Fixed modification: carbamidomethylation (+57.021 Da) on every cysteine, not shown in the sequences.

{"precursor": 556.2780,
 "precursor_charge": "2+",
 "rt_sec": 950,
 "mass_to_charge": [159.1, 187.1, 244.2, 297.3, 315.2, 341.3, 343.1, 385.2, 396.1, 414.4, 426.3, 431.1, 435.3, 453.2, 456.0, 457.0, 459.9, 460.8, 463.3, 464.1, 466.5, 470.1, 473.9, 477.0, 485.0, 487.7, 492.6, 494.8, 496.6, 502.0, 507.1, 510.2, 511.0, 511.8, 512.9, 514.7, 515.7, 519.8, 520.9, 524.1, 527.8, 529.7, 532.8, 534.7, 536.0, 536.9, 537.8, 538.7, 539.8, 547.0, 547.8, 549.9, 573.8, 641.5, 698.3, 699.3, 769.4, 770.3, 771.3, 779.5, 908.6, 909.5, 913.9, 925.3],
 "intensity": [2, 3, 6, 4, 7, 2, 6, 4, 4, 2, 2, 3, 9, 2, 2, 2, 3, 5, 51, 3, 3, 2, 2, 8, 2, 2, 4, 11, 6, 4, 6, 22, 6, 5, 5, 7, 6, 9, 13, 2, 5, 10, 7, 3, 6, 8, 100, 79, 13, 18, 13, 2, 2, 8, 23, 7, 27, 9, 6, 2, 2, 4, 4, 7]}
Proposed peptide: SVGVAGNADGHK - confident
Mods: none; Formula: C45H74N16O17; Theoretical neutral mass: 1110.5418 Da; Precursor error: -0.3 ppm; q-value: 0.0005; Protein match: Acetyl-CoA decarbonylase/synthase complex subunit delta (acsD, A0AAC9QTQ6); Residues: 162-173; Protein's organism: Eubacterium limosum; Neutral mass: 1110.541 Da
What each peak is: {"159.1": "a2", "187.1": "b2", "244.2": "b3", "315.2": "a4", "341.3": "y3", "343.1": "b4", "396.1": "b5-H2O", "414.4": "b5", "453.2": "b6-H2O", "463.3": "y10++", "510.2": "y5-NH3", "511.0": "y5-NH3 iso1", "641.5": "y6", "698.3": "y7", "699.3": "y7 iso1", "769.4": "y8", "770.3": "y8 iso1"}

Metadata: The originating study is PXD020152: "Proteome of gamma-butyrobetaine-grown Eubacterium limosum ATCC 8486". The origin of the sample is Eubacterium limosum. Conditions of this sample: strain: ATCC 8486; genome: CP019962.1; material: cells; treatment: gamma-butyrobetaine as growth substrate; dose: 50 mM; medium: defined anaerobic low salt medium. Proteins were subjected to digestion with trypsin. The mass spectrometer used for acquisition was Orbitrap Fusion. MS2 resolution: low (0.5 m/z tolerance).